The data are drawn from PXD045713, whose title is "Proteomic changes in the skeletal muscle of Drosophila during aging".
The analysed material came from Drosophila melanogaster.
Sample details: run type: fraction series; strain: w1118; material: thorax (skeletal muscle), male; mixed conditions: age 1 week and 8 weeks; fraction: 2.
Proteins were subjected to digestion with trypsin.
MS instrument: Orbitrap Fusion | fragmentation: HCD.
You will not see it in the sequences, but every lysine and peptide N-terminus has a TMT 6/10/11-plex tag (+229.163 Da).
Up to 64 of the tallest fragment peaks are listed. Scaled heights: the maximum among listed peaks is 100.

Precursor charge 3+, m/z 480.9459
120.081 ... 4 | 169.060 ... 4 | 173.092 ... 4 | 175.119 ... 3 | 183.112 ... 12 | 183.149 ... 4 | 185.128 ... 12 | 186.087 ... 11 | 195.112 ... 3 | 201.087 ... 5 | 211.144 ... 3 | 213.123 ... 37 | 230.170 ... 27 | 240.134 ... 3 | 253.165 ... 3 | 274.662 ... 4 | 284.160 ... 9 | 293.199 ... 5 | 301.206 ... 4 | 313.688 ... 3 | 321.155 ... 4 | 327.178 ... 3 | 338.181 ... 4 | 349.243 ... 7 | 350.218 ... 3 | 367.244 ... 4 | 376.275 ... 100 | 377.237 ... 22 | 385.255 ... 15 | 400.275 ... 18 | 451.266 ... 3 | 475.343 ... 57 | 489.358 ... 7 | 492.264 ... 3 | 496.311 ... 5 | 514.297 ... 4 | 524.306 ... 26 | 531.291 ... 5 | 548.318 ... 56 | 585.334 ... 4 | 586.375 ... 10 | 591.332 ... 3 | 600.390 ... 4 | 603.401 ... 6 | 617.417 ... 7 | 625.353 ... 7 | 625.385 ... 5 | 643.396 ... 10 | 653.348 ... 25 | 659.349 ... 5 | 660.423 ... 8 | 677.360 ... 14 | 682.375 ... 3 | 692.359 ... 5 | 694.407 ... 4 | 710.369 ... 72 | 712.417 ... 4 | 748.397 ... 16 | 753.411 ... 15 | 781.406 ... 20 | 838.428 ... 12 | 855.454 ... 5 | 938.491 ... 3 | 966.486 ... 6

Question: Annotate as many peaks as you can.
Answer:
mz,ion
120.08,imm(F)
186.09,int. GQ
230.17,tag ion
349.24,a1
376.28,y1
377.24,b1
475.34,y2
496.31,a2
524.31,b2
586.38,y3-NH3
603.40,y3
625.35,a3
643.40,y4-NH3
653.35,b3
660.42,y4
682.38,a4
692.36,b4-H2O
710.37,b4
753.41,a5
781.41,b5
838.43,b6
938.49,a7
966.49,b7

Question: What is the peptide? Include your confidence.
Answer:
1. FFEGAGQVK - near certain

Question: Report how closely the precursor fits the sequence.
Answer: Theoretical m/z 480.9466; mass error -1.4 ppm.

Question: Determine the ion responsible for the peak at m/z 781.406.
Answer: m/z 781.406 is assigned as b5, that is, the first 5 residues (FFEGA), charge 1+.

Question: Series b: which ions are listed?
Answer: b1, b2, b3, b4, b5, b6 and b7.